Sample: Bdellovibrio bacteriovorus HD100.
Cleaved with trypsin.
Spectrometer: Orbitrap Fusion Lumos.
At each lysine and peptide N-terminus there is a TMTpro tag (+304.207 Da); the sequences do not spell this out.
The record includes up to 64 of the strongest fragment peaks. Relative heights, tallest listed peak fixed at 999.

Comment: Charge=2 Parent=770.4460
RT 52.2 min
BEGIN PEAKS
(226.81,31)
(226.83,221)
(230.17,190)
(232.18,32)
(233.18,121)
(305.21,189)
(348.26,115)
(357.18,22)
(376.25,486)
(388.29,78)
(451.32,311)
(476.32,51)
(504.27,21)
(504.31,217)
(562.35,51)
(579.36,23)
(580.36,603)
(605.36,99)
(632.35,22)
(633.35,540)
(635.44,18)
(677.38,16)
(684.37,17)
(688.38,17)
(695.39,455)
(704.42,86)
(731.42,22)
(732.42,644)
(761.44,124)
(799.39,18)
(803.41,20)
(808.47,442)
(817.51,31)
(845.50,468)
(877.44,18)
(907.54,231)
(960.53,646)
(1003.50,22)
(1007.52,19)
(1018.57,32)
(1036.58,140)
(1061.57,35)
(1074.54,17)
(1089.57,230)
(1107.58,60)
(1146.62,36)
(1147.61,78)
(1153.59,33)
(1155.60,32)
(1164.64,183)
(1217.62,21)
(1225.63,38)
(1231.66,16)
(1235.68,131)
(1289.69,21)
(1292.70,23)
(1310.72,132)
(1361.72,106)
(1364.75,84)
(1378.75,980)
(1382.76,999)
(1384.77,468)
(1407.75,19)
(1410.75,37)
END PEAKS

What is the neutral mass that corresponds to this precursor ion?
With 1.00728 as the proton mass, (m/z − 1.00728) × 2 = 1538.877 Da.

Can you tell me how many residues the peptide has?
8 amino acid residues.

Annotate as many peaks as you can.
y1 451.32, y2 580.36, y3 695.39, y4 808.47, y5 907.54, y6 1036.58, y7 1164.64, b1 376.25, b2 504.31, b3 633.35, b4 732.42, b5 845.50, b6 960.53, b7 1089.57, y2-H2O 562.35, y3-H2O 677.38, y6-H2O 1018.57, y7-H2O 1146.62, y7-NH3 1147.61, a1 348.26, a2 476.32, a3 605.36, a4 704.42, a5 817.51, a7 1061.57, prec-H2O^2 761.44, internal QEV 357.18, cleaved tag 305.21

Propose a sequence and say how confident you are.
AQEVIDEK
Match probability: 99%

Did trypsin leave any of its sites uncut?
Count: 0.

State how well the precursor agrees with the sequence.
Error in ppm: -1.7 (calculated m/z 770.4473).

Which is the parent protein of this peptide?
Signal recognition particle protein (srp54, Q6ML93), residues 313 to 320.